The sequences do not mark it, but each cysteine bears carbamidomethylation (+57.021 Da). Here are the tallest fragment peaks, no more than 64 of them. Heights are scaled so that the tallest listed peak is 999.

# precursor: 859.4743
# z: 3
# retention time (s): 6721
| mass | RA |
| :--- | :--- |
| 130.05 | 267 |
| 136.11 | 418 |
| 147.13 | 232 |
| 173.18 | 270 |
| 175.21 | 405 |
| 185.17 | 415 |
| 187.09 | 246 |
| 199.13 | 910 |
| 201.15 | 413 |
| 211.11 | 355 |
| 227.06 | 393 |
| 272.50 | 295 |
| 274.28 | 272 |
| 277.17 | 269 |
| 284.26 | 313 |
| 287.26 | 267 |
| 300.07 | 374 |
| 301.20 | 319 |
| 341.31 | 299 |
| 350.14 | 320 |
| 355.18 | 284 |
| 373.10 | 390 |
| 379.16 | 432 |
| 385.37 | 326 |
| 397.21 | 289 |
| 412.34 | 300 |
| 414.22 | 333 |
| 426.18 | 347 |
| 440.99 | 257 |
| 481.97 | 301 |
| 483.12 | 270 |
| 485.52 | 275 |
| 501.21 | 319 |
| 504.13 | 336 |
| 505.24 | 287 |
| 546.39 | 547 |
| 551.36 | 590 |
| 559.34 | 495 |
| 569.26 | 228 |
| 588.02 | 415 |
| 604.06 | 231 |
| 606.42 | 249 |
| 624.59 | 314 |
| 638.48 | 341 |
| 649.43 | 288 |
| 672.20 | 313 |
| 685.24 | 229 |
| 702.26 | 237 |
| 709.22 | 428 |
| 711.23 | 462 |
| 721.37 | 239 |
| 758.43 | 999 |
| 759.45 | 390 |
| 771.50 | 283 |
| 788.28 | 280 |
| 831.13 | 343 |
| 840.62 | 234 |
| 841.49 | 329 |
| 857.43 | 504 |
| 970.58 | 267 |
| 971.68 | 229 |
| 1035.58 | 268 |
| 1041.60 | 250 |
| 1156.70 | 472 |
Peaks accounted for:
* 175.21 = y1
* 559.34 = y5
* 758.43 = y7
* 857.43 = y8
* 970.58 = y9
* 1041.60 = y10
* 1156.70 = y11
* 227.06 = b2
* 711.23 = b12++
* 341.31 = y3-H2O
* 199.13 = a2
* 702.26 = y13++ or b12-H2O++
* 136.11 = imm Y
* 759.45 = y7 iso1
Peptide: LIVQSTIYQQFVDALVAQAEAIR
Match confidence: fairly confident
Alternative assignments: none close
Molecular formula: C117H190N30O35
Precursor error: +0.0 ppm
Backbone bonds with an ion: 8 of 22
Neutral mass: 2575.401 Da

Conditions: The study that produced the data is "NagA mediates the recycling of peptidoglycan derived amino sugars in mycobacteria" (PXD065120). The sample was obtained from Mycolicibacterium smegmatis. Experimental condition: material: whole cells; medium: Middlebrook 7H9; time: mid-exponential phase (OD600 0.8); genotype: nagA deletion mutant. Digest: trypsin. Instrument | Orbitrap Fusion. Fragment masses are of low resolution, good to about 0.5 m/z.